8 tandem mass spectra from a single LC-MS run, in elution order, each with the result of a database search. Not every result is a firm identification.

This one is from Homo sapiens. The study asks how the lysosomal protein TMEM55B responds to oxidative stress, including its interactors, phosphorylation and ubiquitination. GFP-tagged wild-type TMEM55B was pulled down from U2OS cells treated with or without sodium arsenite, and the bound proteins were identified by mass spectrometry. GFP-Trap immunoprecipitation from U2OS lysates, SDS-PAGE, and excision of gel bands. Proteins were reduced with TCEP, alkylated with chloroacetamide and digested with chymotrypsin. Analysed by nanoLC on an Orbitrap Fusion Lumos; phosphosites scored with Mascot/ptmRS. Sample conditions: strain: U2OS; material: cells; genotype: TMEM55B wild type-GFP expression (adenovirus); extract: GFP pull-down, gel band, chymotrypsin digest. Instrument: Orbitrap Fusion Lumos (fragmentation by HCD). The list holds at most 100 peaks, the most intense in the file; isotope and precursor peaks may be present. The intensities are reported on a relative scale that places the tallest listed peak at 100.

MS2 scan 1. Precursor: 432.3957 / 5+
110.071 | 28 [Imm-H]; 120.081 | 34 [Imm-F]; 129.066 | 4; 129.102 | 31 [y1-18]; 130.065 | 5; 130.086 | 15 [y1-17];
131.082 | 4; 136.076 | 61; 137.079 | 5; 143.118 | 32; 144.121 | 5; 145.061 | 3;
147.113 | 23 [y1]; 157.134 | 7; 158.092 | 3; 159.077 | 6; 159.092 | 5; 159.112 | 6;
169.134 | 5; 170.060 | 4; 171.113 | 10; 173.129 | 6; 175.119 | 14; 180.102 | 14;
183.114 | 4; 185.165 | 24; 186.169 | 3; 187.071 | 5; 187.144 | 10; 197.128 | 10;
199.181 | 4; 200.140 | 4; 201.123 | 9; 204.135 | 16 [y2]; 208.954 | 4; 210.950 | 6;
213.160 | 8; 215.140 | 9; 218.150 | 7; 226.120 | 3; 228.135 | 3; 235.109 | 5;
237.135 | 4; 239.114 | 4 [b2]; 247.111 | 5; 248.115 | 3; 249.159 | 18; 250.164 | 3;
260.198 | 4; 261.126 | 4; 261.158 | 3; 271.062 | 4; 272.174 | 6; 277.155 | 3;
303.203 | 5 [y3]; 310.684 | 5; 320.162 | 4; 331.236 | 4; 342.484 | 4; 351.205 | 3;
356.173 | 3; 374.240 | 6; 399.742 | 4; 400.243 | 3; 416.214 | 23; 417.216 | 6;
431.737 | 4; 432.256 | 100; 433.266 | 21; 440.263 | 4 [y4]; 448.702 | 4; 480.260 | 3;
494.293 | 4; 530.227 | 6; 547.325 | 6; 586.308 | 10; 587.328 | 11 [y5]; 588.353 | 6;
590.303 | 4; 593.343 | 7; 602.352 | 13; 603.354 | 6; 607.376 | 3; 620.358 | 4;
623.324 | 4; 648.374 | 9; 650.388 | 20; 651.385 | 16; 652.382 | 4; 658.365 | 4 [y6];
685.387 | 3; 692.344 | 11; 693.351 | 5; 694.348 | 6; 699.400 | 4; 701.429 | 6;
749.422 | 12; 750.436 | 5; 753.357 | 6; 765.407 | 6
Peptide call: HTFSGVASVESSSGEAFHVGK with a calcium ion in place of two protons (+37.947 Da); the site is not settled [40%]

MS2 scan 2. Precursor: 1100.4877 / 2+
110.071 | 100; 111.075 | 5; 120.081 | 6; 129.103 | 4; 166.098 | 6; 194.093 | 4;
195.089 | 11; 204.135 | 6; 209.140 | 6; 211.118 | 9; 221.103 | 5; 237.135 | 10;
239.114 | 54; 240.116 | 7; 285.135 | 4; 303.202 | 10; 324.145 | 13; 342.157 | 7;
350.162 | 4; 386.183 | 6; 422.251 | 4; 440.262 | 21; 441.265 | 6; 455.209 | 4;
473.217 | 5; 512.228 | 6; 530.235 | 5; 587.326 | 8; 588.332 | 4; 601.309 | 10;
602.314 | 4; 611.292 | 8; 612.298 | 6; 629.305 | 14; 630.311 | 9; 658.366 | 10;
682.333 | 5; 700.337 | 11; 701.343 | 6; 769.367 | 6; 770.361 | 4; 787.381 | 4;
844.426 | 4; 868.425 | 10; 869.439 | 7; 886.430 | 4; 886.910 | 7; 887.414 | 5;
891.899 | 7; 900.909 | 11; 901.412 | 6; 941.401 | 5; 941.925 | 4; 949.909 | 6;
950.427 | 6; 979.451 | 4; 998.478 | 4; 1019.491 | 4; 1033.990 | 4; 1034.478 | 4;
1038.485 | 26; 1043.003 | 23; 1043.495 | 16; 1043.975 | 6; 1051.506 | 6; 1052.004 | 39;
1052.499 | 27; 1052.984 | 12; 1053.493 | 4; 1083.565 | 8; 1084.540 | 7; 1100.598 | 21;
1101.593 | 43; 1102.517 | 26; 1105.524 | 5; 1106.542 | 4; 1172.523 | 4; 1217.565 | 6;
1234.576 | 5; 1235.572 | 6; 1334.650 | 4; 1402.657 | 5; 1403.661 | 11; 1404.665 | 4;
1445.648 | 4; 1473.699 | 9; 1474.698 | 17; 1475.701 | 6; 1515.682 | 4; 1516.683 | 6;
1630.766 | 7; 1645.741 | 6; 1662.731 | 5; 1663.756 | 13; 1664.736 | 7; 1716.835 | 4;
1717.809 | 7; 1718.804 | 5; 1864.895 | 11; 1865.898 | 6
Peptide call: not identified

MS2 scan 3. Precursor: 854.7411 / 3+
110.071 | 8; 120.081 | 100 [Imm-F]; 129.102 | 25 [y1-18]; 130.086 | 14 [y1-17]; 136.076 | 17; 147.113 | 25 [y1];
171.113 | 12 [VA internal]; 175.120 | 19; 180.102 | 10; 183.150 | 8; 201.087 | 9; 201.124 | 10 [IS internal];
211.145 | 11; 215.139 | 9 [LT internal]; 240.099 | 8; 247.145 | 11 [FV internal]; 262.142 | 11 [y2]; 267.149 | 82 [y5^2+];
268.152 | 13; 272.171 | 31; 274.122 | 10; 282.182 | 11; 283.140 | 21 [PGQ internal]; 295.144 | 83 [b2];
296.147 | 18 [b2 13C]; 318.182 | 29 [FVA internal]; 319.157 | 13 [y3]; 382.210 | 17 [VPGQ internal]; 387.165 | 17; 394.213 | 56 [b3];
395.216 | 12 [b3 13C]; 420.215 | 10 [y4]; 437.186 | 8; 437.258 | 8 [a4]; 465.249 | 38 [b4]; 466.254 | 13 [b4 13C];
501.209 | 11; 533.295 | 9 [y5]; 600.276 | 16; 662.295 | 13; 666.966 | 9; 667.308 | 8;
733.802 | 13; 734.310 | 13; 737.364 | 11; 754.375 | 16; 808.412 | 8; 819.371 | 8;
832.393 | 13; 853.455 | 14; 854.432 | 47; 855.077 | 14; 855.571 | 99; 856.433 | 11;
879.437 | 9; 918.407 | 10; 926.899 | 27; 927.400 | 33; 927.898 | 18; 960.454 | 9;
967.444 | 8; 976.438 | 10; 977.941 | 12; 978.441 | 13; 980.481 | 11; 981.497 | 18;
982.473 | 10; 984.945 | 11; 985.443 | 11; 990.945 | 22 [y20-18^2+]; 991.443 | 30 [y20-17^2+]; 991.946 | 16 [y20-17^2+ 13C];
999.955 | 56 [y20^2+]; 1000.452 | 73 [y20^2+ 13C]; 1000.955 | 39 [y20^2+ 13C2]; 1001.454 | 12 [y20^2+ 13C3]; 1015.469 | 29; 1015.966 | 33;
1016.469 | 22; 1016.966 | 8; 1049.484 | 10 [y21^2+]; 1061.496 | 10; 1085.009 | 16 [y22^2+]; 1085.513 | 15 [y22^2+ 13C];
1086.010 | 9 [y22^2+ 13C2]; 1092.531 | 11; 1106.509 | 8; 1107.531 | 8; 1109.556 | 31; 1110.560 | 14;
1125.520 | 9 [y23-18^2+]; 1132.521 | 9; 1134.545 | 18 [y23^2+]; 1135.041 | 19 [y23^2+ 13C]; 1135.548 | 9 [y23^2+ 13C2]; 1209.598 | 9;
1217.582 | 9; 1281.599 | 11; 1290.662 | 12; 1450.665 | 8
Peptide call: FFVAVPGQVISPQSSSSGTDLTGDK + a potassium ion in place of a proton (+37.956 Da) (site open) [40%]

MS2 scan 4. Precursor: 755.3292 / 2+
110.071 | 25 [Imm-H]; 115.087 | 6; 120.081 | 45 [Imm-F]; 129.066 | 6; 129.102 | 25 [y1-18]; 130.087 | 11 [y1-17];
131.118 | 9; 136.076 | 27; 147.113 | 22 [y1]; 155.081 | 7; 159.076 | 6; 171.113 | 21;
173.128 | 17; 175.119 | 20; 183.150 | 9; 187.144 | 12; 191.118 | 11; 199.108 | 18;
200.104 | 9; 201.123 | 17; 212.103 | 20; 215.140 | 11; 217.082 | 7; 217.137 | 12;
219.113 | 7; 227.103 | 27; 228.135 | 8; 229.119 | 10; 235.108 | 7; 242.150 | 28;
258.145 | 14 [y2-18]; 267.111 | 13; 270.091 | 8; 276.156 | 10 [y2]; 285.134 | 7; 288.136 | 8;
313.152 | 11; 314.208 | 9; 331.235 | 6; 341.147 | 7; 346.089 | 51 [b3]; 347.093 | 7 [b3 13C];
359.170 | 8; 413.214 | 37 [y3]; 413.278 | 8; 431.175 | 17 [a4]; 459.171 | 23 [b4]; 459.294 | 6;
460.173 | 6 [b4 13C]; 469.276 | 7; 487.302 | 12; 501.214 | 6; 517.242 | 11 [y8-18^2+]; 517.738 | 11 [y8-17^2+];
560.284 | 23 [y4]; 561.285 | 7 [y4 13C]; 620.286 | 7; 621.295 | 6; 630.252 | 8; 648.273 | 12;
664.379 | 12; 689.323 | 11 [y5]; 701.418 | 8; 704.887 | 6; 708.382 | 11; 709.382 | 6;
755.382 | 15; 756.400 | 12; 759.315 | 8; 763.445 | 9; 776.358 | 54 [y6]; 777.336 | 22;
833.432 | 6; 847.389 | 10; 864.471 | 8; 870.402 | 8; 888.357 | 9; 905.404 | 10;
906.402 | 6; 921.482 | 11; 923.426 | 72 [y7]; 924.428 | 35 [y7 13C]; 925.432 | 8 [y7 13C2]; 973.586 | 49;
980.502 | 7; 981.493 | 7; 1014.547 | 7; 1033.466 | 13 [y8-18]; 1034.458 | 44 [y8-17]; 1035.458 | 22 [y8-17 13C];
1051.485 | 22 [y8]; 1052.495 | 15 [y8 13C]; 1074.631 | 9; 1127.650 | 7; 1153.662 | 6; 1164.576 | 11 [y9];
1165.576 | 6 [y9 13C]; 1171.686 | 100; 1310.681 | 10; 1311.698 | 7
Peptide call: C[Pyro-carbamidomethyl]AMLQFSEFHEK [70%]

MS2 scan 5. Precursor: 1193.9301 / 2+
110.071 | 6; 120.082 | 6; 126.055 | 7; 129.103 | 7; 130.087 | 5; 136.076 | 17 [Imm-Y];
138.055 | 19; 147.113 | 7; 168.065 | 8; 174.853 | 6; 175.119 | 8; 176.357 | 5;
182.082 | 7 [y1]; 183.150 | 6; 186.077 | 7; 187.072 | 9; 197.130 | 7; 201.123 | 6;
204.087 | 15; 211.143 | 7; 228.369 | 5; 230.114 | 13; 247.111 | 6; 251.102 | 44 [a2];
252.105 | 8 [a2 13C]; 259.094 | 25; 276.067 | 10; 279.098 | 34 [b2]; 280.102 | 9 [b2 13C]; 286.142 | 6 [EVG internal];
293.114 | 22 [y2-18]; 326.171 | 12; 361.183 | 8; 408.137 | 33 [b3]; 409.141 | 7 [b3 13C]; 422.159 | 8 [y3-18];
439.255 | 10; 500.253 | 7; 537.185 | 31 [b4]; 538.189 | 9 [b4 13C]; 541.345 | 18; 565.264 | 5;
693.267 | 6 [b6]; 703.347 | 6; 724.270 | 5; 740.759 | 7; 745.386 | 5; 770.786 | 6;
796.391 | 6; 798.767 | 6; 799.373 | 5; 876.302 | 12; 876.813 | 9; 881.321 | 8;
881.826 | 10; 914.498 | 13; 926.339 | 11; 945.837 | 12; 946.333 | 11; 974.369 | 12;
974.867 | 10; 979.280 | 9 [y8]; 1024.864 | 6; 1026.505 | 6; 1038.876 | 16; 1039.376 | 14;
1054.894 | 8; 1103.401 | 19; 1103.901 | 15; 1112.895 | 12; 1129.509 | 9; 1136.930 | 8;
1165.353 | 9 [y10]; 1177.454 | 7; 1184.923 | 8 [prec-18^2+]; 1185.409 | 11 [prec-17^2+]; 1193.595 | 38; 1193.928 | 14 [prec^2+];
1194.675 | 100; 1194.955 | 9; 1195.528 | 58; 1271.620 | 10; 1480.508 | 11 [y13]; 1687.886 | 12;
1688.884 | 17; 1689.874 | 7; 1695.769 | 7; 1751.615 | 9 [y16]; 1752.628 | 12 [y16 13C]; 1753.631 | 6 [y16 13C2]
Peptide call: DYEEVGVDSVEGEGEEEGEEY and a calcium ion in place of two protons (+37.947 Da), position not fixed by the fragments [40%]

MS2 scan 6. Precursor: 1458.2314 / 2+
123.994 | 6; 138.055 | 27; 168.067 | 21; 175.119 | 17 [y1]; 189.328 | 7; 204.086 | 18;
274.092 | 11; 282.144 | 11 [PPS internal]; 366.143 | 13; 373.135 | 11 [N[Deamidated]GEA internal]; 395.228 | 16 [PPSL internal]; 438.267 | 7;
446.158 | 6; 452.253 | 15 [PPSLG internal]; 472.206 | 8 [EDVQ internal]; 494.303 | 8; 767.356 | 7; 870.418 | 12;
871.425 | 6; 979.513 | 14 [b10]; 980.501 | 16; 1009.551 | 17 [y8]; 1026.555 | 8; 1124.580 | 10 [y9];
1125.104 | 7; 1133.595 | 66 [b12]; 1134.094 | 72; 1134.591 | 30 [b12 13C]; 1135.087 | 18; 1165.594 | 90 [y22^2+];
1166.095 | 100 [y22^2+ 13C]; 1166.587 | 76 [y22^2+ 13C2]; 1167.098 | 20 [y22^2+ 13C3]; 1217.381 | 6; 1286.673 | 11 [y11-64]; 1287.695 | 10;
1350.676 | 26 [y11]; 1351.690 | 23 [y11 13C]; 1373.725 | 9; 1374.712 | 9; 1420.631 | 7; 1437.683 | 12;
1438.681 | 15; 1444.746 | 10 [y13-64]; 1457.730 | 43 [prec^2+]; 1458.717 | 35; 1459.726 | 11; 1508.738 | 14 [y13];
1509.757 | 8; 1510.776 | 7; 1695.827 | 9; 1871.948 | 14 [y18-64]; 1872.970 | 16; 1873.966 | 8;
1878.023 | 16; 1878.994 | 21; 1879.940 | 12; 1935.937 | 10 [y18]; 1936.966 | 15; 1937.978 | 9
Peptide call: VLN[Deamidated]GEAPPSLGPSSVASPEDVQALM[Oxidation]YLR isolated at M+1 [90%]
Chemical formula: C127H204N32O44S
Taxon: Homo sapiens
Residues the ladder does not order: V1-A6, P7-L10, G11-P12, S13-V15, A16-S17, P18-E19, V21-L27

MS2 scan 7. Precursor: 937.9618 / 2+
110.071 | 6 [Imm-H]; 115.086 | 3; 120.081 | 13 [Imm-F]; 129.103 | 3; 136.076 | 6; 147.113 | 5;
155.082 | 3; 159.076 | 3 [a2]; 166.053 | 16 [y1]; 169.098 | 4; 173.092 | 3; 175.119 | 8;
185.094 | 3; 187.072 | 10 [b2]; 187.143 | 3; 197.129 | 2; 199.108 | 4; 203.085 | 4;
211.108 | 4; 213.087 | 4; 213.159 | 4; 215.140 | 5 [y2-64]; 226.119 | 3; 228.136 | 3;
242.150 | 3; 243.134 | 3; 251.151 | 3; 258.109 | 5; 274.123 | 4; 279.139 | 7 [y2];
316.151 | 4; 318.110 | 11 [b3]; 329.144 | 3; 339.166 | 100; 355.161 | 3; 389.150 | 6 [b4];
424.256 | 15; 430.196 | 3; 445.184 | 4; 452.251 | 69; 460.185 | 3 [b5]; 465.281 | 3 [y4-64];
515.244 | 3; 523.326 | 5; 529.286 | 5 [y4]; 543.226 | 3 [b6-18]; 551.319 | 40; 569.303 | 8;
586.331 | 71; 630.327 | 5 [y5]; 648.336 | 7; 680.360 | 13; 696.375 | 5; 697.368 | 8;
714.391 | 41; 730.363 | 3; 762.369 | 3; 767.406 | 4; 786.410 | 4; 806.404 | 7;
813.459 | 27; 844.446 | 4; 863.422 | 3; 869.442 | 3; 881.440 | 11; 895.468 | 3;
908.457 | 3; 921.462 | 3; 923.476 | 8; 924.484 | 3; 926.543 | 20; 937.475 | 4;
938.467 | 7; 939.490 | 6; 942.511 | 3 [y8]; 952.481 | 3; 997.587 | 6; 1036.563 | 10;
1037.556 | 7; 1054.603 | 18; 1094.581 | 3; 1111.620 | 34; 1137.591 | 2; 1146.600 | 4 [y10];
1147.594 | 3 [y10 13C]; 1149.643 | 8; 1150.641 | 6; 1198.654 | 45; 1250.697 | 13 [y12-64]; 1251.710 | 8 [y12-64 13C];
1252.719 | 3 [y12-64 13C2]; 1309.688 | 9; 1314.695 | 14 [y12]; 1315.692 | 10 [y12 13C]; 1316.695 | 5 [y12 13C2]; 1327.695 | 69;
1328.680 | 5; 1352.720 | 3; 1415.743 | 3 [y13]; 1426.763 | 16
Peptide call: GEMAATPAGFAQLTHLLM[Oxidation] [60%]; GEMAATPAGFAQLTH[Oxidation]LLM [5%]

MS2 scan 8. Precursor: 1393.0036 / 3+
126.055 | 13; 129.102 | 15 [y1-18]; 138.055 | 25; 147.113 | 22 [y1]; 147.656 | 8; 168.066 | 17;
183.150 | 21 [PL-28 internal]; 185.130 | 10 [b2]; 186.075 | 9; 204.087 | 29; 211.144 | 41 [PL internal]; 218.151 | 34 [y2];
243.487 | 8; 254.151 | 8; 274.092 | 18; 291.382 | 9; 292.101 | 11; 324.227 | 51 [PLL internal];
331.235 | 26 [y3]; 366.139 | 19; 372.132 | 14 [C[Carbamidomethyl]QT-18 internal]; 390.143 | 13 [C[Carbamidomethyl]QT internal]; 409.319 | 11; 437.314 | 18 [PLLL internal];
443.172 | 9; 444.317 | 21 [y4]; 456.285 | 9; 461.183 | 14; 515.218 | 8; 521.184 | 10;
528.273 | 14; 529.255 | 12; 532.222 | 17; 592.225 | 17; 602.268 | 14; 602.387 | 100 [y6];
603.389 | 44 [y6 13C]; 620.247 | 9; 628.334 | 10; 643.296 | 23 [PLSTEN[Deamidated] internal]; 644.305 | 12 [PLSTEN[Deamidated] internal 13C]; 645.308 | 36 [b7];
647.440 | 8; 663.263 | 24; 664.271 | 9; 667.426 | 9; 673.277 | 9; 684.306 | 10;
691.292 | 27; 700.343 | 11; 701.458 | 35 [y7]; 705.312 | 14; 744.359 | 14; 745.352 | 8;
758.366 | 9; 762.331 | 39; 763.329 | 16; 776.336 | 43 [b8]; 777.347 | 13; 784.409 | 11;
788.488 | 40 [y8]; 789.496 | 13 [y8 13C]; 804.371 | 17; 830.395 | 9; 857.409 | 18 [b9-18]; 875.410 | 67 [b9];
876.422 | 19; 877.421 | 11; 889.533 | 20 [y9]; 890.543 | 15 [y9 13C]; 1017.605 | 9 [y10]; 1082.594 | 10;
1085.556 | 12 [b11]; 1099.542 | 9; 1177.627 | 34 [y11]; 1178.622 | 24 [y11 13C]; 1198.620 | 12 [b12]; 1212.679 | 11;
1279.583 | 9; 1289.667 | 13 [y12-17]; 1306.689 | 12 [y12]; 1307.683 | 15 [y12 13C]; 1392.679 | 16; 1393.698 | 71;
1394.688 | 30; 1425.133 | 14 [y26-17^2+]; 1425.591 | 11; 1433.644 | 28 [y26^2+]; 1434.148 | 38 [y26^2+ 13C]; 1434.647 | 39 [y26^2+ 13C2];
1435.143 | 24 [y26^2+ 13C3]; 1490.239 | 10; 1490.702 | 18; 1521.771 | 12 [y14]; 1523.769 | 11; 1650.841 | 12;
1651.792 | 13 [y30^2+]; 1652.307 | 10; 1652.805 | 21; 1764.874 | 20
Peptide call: AIASC[Carbamidomethyl]AAMVPLLLPLSTEN[Deamidated]GEEEEEQSEC[Carbamidomethyl]QTSVGTLLAK [85%]
Chemical formula: C175H290N44O67S3
Error: +2.1 ppm
Taxon: Homo sapiens
Residues the ladder does not order: A1-I2, A3-A7, P10-L11, P14-E25, Q26-S27, G34-T35